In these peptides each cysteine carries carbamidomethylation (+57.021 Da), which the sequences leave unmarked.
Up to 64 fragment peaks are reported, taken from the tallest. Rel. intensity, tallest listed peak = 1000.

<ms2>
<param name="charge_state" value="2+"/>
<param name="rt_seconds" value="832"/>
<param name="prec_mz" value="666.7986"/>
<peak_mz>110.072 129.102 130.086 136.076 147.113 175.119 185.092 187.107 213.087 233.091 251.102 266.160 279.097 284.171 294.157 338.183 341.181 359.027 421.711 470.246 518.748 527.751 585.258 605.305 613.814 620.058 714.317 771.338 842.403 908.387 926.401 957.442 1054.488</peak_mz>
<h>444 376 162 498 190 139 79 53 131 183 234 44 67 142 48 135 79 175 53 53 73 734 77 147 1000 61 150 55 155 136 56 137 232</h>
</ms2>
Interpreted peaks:
  110.072 immonium H
  129.102 y1-H2O
  130.086 y1-NH3
  136.076 immonium Y
  147.113 y1
  185.092 DP-CO internal
  213.087 DP internal
  251.102 a2
  266.160 y2-H2O
  279.097 b2
  284.171 y2
  341.181 PDK internal
  421.711 y6++
  470.246 y3
  518.748 y8-H2O++
  527.751 y8++
  585.258 y9++
  714.317 y5
  842.403 y6
  957.442 y7
  1054.488 y8
Best match: YDPDKDEWHK
Confidence: firm
Next best: none
Modified residues: none
Molecular formula: C60H81N15O20
Mass error: +3.3 ppm
Matched intensity: 65%
Bond coverage: 8 of 9
From protein: Kelch-like protein 13 (KLHL13, Q9P2N7)
Location: 609-618
Order not fixed by the main ion series: D6-E7

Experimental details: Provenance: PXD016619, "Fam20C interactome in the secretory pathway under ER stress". Species: Homo sapiens. Experimental condition: strain: HepG2; material: cells; genotype: FLAG-tagged Fam20C overexpression; extract: anti-FLAG immunoprecipitation, in-gel digest. Enzyme: trypsin. Tandem mass spectra were obtained on Q Exactive by means of HCD fragmentation.